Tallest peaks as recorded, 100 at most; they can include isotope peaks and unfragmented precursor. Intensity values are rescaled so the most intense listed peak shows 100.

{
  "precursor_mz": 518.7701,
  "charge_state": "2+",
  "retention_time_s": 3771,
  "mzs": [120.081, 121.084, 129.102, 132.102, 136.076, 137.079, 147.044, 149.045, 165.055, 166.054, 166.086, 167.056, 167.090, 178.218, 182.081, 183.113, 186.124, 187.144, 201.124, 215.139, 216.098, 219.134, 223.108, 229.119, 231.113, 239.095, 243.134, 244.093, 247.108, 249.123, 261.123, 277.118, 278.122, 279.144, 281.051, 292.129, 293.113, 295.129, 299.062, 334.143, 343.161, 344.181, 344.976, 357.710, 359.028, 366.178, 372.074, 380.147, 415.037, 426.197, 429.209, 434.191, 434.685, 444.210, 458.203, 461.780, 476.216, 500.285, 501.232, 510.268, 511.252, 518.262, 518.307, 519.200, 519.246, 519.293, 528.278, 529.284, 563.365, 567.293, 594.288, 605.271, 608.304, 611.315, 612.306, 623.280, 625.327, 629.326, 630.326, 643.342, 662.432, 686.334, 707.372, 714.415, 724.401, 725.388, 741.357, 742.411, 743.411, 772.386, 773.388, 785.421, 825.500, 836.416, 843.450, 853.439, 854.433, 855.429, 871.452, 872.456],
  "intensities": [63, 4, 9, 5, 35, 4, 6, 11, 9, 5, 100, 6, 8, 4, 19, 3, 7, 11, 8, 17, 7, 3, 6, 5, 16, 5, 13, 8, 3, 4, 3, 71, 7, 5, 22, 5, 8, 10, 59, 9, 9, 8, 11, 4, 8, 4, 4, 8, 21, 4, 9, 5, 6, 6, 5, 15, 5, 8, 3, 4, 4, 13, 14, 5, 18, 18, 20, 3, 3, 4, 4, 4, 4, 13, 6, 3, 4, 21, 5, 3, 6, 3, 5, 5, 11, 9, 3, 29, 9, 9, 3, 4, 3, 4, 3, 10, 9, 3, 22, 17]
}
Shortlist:
#1 GKNEVTLEF 99%
Calculated mass: 1035.5237 Da; Mass error: +1.9 ppm; Cleavages seen: 6 of 8; Source protein: FACT complex subunit SSRP1 (SSRP1, Q08945); Observed mass: 1035.526 Da; Residues the ladder does not order: G1-K2, N3-E4
Explained peaks:
| m/z | ion |
|---|---|
| 120.08 | immonium F |
| 121.08 | immonium F isotope |
| 166.09 | y1 |
| 167.09 | y1 isotope |
| 183.11 | int(VT-H2O) |
| 186.12 | b2 |
| 187.14 | int(TL-CO) |
| 201.12 | int(VT) |
| 215.14 | int(TL) |
| 216.10 | int(NE-CO) |
| 229.12 | int(EV) |
| 243.13 | int(LE) |
| 244.09 | int(NE) |
| 277.12 | y2-H2O |
| 278.12 | y2-H2O isotope |
| 295.13 | y2 |
| 343.16 | int(NEV) |
| 344.18 | int(TLE) |
| 429.21 | b4 |
| 444.21 | int(NEVT) |
| 500.29 | a5 |
| 510.27 | b5-H2O |
| 511.25 | b5-NH3 |
| 528.28 | b5 |
| 529.28 | b5 isotope |
| 611.32 | b6-H2O |
| 629.33 | b6 |
| 630.33 | b6 isotope |
| 714.42 | a7 |
| 724.40 | b7-H2O |
| 725.39 | b7-NH3 |
| 742.41 | b7 |
| 743.41 | b7 isotope |
| 853.44 | b8-H2O |
| 871.45 | b8 |
| 872.46 | b8 isotope |

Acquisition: The sample was prepared from Homo sapiens. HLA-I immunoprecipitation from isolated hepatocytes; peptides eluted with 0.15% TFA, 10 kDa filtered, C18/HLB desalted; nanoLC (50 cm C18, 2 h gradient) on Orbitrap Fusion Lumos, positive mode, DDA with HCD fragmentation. Recorded for this sample: extract: HLA-I bound peptides (immunoprecipitation). Undigested sample; no protease applied. Data were collected with HCD fragmentation on Orbitrap Fusion Lumos.